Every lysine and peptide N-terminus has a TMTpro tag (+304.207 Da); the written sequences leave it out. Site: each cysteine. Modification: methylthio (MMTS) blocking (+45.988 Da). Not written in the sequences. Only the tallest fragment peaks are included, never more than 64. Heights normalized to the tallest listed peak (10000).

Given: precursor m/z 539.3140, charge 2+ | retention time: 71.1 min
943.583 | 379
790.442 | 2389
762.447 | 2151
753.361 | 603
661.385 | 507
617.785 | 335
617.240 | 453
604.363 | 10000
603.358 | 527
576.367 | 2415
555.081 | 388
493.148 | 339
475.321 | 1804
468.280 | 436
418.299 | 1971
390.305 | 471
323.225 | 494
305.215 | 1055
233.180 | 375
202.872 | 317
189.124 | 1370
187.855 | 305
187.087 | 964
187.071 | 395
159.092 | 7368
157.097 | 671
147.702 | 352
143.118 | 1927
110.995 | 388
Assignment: LGEWVGL (90%)
Calculated monoisotopic mass: 1076.6191 Da; Mass error: -5.2 ppm; Protein: Small ribosomal subunit protein eS12 (RPS12, P25398); Taxon: Homo sapiens; Precursor neutral mass: 1076.613 Da; Specificity: one end was not made by the enzyme; Order taken from the database: G6-L7
Ions assigned: int(VG) = 157.097, Imm-W = 159.092, int(GE) = 187.071, y2 = 189.124, tag ion = 305.215, a1 = 390.305, b1 = 418.299, b2 = 475.321, a3 = 576.367, b3 = 604.363, a4 = 762.447, b4 = 790.442

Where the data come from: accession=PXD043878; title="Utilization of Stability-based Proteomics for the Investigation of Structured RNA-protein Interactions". Organism(s): Homo sapiens. Experimental condition: strain: LNCaP; material: nuclear lysate. Peptides were generated by digestion with trypsin. The instrument was Orbitrap Exploris 480, and the fragmentation method was HCD.